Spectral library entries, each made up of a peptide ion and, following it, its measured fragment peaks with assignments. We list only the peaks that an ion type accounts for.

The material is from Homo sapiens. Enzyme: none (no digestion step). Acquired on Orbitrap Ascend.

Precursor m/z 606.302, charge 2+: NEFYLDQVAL
120.0808	100	immonium F
132.1021	59	y1
136.0760	37	immonium Y
185.1291	12	y2-H2O
203.1391	37	y2
216.0977	21	a2
227.0669	29	b2-NH3
244.0932	33	b2
391.1613	46	b3
554.2258	37	b4
667.3115	21	b5
893.3717	24	b7-NH3
910.3947	66	b7
1009.4663	19	b8
Confidence: confident

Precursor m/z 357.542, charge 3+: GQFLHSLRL
110.0714	28	immonium H
120.0807	22	immonium F
132.1020	12	y1
169.0611	8	b2-NH3
186.0882	5	b2
271.1770	6	y2-NH3
288.2039	6	y2
360.7304	5	y6-H2O++
369.7349	6	y6++
401.2872	8	y3
488.3191	64	y4
607.3660	20	y5-H2O
625.3774	100	y5
885.5334	10	y7
996.5615	21	y8-NH3
Confidence: confident

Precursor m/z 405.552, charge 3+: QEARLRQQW
159.0918	41	immonium W
187.0865	3	y1-H2O
205.0974	8	y1
234.1215	3	b4-H2O++
240.0971	4	b2-H2O
241.0827	5	b2-NH3
315.1462	4	y2-H2O
316.1290	5	y2-NH3
432.7431	6	b7-H2O++
468.2200	13	b4-NH3
470.7594	12	y7-NH3++
505.7794	13	b8++
534.7847	12	y8-H2O++
581.3044	3	b5-NH3
598.3350	5	b5
600.2979	4	y4-NH3
617.3195	4	y4
730.4014	7	y5
737.4052	36	b6-NH3
865.4646	49	b7-NH3
882.4939	43	b7
957.5373	57	y7
993.5228	100	b8-NH3
1010.5485	93	b8
1086.5804	30	y8
Confidence: confident

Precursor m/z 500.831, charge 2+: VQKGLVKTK
129.1023	12	y1-H2O
147.1130	2	y1
211.1078	4	b2-NH3
228.1342	10	b2
230.1490	2	y2-H2O
248.1607	3	y2
376.2560	2	y3
378.7573	1	y7-NH3++
387.2664	4	y7++
398.2762	1	int(KGLV)
442.2910	2	y8-H2O++
475.3253	2	y4
625.4014	3	b6
627.4178	2	y6-H2O
645.4299	17	y6
755.5168	2	y7-H2O
773.5254	41	y7
884.5549	10	y8-NH3
901.5865	6	y8
1000.6520	100	precursor
Confidence: confident

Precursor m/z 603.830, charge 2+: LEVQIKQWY
136.0758	100	immonium Y
159.0920	25	immonium W
182.0813	70	y1
215.1392	77	a2
243.1345	57	b2
368.1597	9	y2
624.3145	38	y4
737.3986	31	y5
839.5003	20	b7
964.5255	29	y7
Confidence: confident